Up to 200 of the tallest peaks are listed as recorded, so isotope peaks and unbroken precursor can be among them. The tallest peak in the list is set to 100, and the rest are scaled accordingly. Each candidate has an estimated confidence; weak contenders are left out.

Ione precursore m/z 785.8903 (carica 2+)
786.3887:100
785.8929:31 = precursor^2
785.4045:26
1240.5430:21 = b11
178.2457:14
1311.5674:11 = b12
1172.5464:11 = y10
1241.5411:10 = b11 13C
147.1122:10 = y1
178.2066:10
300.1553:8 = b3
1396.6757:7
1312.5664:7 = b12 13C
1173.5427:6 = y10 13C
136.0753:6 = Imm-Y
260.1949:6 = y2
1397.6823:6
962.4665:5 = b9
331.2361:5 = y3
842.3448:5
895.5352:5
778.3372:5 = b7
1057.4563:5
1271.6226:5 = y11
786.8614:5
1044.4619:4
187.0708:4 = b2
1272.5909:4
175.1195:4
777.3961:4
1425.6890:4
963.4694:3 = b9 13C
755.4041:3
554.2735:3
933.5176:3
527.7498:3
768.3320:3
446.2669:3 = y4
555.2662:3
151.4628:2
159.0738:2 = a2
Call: GEIVNQDALYDALK and a sodium ion in place of a proton (+21.982 Da), position not fixed by the fragments
Est. probability: 90%
Protein match: Uncharacterized protein (I4F81_002570, A0ACC3BQU1); Position in protein: 253-266; Precursor neutral mass: 1569.766 Da

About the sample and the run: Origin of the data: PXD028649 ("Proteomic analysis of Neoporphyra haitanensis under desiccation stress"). Sample origin: Pyropia haitanensis. Conditions of this sample: material: thalli; treatment: desiccation to 5% relative water content. The proteins had been digested by trypsin. Measured on Orbitrap Fusion Lumos (HCD).